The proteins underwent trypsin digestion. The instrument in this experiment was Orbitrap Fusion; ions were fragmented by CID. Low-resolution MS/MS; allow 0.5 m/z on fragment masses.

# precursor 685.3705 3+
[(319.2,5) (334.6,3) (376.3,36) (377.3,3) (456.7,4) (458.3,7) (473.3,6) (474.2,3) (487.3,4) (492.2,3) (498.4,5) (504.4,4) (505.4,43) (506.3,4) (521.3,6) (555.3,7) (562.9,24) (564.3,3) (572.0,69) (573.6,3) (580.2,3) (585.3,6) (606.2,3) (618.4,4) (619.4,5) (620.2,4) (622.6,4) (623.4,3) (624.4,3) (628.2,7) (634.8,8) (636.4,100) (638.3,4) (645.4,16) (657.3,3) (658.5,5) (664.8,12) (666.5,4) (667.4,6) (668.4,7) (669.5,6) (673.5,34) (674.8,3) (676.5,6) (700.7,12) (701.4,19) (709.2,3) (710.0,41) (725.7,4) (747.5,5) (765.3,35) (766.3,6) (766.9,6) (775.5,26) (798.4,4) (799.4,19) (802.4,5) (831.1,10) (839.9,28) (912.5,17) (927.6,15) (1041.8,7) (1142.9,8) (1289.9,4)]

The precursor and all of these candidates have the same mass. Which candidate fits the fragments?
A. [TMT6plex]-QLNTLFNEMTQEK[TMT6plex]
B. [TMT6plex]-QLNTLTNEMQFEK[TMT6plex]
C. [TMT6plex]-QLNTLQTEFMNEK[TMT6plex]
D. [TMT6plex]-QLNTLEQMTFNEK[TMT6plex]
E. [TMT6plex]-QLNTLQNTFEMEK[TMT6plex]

E

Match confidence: 0.99
Labelled peaks:
376.3,y1
377.3,y1 isotope
456.7,y5++
487.3,y2-H2O
505.4,y2
506.3,y2 isotope
521.3,b7++
562.9,b8-H2O++
564.3,y7++
572.0,b8++
585.3,b3
618.4,y3-H2O
636.4,y3
645.4,b9++
668.4,b4-H2O
710.0,b10++
747.5,y4-H2O
765.3,y4
766.3,y4 isotope
775.5,b11++
799.4,b5
831.1,b12-H2O++
839.9,b12++ or y12-H2O++
912.5,y5
927.6,b6
1041.8,b7
1142.9,b8